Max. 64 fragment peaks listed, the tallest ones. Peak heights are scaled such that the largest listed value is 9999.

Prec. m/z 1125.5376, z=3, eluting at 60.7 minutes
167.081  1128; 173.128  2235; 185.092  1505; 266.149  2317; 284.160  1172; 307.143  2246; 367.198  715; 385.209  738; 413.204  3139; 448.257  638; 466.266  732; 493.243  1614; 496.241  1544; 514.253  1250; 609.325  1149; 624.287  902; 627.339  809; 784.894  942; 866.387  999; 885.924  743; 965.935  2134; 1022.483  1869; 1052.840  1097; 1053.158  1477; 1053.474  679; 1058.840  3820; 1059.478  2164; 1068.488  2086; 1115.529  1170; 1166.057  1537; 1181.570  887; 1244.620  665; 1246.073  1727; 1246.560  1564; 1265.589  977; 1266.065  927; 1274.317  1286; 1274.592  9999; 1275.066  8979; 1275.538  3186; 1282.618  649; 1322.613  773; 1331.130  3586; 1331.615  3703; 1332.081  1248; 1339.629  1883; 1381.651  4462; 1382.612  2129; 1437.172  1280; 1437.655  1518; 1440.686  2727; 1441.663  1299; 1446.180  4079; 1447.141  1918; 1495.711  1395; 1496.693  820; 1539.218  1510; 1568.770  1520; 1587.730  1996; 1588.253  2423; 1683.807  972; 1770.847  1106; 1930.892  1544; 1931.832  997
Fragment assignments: 307.143 = y2 +C[+57.0215]K; 493.243 = y4 +SV; 624.287 = y5 +M; 866.387 = y7 +NQ; 1068.488 = y9 +TT; 1181.570 = y10 +L; 1282.618 = y11 +T; 1339.629 = y12 +G; 1440.686 = y13 +T; 1568.770 = y14 +K; 784.894 = y14++; 1683.807 = y15 +D; 1770.847 = y16 +S; 885.924 = y16++; 1930.892 = y17 +C[+57.0215]; 965.935 = y17++; 1022.483 = y18++ +I; 1115.529 = y20++ +SV; 1166.057 = y21++ +T; 1246.073 = y22++ +C[+57.0215]; 1274.592 = y23++ +G; 1331.130 = y24++ +L; 1381.651 = y25++ +T; 1446.180 = y26++ +E; 1495.711 = y27++ +V; 1539.218 = y28++ +S; 1587.730 = y29++ +P; 1058.840 = y29+++; 385.209 = b4; 1441.663 = b27++; 1265.589 = y11-NH3; 1322.613 = y12-NH3; 1266.065 = y23-NH3++; 1437.172 = y26-H2O++; 1437.655 = y26-NH3++; 367.198 = b4-H2O; 466.266 = b5-H2O; 173.128 = a2; 167.081 = int. PS-H2O; 185.092 = int. PS; 266.149 = int. PSV-H2O; 284.160 = int. PSV; 413.204 = int. PSVE; 514.253 = int. PSVET; 627.339 = int. PSVETL
Likeliest peptide: SLPSVETLGC[+57.0215]TSVIC[+57.0215]SDKTGTLTTNQMSVC[+57.0215]K
Confidence in the match: 99%
Formula: C137H236N38O52S4
Precursor mass error: +1.1 ppm
Cleavages seen: 24 of 30
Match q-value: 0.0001
Taxon: Mus musculus

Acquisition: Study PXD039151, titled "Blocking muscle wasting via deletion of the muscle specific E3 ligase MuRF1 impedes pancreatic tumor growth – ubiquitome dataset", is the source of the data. The biological source of the sample is Mus musculus. Recorded for this sample: material: tibialis anterior muscle (pooled); extract: diGly (K-ε-GG) ubiquitin remnant peptide enrichment. Proteins were digested with trypsin. Instrument: Orbitrap Fusion Lumos; fragmentation: HCD.